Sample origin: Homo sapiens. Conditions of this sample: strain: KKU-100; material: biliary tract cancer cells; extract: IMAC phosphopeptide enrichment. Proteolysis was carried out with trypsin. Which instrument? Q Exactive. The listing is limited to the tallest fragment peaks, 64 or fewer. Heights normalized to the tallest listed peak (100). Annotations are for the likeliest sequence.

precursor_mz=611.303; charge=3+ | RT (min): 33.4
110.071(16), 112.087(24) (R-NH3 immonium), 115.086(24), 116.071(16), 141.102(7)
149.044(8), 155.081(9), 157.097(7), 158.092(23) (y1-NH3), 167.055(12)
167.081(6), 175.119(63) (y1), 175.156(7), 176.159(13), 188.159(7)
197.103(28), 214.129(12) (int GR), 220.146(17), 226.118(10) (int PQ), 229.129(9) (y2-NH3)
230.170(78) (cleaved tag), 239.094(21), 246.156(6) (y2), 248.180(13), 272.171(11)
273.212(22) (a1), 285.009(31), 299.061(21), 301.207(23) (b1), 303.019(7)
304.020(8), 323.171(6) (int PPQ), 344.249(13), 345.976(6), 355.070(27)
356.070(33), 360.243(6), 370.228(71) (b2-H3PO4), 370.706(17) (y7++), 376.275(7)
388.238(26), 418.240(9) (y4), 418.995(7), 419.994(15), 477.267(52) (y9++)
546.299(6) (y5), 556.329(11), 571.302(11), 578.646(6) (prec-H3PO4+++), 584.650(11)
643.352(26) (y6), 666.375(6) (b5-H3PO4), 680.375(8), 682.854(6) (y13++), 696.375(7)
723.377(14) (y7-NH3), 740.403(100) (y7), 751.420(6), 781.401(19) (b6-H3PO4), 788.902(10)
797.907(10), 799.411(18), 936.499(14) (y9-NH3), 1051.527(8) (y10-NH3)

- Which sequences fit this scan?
  * [TMT6plex]-AS[Phospho]PAQDGRPPQTAAR, 99%

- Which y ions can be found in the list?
  y1, y2, y4, y5, y6, y7, y9 and y13.

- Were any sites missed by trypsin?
  Zero missed sites.